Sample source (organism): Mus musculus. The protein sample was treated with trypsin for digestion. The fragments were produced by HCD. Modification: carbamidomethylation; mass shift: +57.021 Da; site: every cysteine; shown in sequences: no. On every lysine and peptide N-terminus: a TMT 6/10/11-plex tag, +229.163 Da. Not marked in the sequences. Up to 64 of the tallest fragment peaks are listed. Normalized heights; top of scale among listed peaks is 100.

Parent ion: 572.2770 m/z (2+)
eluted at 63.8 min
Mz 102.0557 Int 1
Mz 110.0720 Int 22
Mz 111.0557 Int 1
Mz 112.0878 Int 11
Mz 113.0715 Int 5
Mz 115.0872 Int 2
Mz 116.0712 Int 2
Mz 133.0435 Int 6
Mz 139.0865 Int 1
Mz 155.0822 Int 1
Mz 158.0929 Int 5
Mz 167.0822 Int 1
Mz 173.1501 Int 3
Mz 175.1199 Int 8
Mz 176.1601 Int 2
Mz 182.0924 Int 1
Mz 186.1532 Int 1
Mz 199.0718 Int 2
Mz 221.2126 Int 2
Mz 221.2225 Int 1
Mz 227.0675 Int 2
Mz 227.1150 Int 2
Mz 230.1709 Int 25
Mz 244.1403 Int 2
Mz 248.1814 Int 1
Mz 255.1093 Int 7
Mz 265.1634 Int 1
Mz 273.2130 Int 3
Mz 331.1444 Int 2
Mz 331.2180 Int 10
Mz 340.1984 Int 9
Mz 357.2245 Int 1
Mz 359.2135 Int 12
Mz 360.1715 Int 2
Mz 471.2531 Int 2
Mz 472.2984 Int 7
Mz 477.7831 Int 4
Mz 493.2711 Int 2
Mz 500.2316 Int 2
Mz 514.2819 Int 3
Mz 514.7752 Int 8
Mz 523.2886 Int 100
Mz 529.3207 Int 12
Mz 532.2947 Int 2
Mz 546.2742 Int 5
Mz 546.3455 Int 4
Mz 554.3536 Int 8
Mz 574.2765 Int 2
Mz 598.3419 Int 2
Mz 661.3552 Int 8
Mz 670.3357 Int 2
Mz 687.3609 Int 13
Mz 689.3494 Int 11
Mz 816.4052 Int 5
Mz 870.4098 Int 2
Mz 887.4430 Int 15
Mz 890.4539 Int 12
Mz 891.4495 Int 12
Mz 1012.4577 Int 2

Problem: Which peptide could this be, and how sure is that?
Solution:
- ELGCLS(ph)R, near certain, 99%

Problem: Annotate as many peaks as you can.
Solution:
mz,ion
102.0557,immonium E
112.0878,immonium R-17
133.0435,immonium C(cam)
158.0929,y1-17
175.1199,y1
230.1709,intact tag
244.1403,y2-98
331.1444,internal-LGC
331.2180,a1
357.2245,y3-98
359.2135,b1
472.2984,b2
523.2886,precursor-98^2
529.3207,b3
574.2765,y5-98
661.3552,a4
687.3609,y6-98
689.3494,b4